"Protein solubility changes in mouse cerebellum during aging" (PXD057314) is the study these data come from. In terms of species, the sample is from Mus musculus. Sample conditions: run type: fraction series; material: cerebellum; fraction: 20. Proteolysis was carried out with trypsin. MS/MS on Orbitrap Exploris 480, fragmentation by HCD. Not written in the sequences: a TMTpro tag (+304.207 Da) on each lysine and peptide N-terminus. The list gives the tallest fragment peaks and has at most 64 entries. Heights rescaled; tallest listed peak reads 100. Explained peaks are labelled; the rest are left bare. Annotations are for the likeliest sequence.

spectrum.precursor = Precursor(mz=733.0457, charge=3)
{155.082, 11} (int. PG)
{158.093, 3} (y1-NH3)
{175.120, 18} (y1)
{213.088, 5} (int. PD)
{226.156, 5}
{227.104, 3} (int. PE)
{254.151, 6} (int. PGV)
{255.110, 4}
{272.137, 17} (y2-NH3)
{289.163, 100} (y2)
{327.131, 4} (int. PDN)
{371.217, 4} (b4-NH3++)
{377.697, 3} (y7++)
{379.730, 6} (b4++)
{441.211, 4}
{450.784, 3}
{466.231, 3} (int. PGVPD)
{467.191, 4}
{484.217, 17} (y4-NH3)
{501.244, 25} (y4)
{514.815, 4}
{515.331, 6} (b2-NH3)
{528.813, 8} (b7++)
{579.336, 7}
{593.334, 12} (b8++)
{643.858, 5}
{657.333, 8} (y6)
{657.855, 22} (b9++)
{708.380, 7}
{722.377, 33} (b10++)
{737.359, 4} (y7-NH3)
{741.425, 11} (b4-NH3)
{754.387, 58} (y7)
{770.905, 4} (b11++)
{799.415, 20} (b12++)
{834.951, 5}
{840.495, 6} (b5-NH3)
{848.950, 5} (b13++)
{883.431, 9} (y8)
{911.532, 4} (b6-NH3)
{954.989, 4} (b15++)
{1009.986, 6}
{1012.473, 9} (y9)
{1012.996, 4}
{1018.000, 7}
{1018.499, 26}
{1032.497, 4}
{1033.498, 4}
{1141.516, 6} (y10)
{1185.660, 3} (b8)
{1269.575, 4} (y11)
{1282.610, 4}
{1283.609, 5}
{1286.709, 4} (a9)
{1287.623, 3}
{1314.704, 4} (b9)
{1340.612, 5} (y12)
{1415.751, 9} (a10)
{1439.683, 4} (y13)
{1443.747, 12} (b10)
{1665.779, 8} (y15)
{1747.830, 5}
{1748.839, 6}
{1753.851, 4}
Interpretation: ARPEVAQEEEPGVPDNR
Est. probability: 0.99
Modified residues: only the fixed ones
Chemical formula: C86[13C]7H150N26[15N]2O33
Theoretical neutral mass: 2196.1096 Da
Precursor mass error: +2.6 ppm
Matched intensity: 80%
Cleavages seen: 13 of 16
Source protein: Serine/threonine-protein kinase LMTK3 (Lmtk3, Q5XJV6)